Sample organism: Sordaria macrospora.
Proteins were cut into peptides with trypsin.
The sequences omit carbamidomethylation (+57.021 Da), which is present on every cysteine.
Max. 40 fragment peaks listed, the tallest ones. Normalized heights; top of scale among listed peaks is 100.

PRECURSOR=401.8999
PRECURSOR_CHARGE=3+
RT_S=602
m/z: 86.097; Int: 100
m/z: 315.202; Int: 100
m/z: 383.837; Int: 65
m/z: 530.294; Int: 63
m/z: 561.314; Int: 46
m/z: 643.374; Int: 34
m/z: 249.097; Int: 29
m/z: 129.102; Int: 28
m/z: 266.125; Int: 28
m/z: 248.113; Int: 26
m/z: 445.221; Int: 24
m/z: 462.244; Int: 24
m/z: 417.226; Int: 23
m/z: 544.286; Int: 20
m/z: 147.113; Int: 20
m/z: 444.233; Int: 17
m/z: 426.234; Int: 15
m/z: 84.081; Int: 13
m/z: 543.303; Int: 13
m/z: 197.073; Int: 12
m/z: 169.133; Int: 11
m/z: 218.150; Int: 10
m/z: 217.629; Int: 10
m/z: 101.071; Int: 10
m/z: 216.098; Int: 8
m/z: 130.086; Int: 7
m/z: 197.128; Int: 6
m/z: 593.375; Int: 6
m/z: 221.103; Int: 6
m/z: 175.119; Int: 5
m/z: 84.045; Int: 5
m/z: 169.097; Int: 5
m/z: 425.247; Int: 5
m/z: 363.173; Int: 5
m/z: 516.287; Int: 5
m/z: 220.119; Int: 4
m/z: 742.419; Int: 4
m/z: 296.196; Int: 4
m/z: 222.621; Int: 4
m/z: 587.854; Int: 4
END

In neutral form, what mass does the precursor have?
1202.678 Da, the result of (m/z minus 1.00728) times 3.

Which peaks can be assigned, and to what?
y1 = 147.113 | y2 = 218.150 | y3 = 315.202 | y5 = 530.294 | y6 = 643.374 | b2 = 266.125 | b3 = 363.173 | b4 = 462.244 | b5 = 561.314 | y1-18 = 129.102 | y1-17 = 130.086 | y4-18 = 425.247 | y4-17 = 426.234 | b2-18 = 248.113 | b2-17 = 249.097 | b4-18 = 444.233 | b4-17 = 445.221 | b4-18^2 = 222.621 | b5-18 = 543.303 | b5-17 = 544.286 | a1 = 101.071 | internal-PA = 169.097 | internal-PV-28 = 169.133 | internal-PV = 197.128 | internal-SQ = 216.098 | internal-PVV = 296.196 | immonium Q-17 = 84.045 | immonium K-17 = 84.081 | immonium L/I = 86.097

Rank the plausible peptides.
1. QHPVVISQPAK [0.99]

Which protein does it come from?
Importin N-terminal domain-containing protein (SMACR_03526, A0A8S9A677), residues 1028 to 1038.